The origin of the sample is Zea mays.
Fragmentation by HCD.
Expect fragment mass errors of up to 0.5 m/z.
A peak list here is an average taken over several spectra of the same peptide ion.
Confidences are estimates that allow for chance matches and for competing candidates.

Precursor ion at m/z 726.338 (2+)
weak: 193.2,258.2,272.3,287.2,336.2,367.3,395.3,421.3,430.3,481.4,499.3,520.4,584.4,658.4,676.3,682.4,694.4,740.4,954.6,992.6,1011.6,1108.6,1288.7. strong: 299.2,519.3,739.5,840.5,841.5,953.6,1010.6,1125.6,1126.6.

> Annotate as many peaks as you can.
299.2 → a2+
840.5 → y8+
1125.6 → y11+
739.5 → y7+
1010.6 → y10+
1126.6 → y11+ isotope
841.5 → y8+ isotope
953.6 → y9+
519.3 → y5+
1011.6 → y10+ isotope
584.4 → a5+
740.4 → y7+ isotope
682.4 → y6+
499.3 → b4+
1288.7 → y12+
954.6 → y9+ isotope
1108.6 → y11-NH3+
520.4 → y5+ isotope
481.4 → b4-H2O+

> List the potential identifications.
YYDGLTGYSDAVK
Confidence: 0.99

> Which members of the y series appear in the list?
y5, y6, y7, y8, y9, y10, y11 and y12.

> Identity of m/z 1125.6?
m/z 1125.6 is labelled y11+, which refers to the last 11 residues (DGLTGYSDAVK), charge 1+.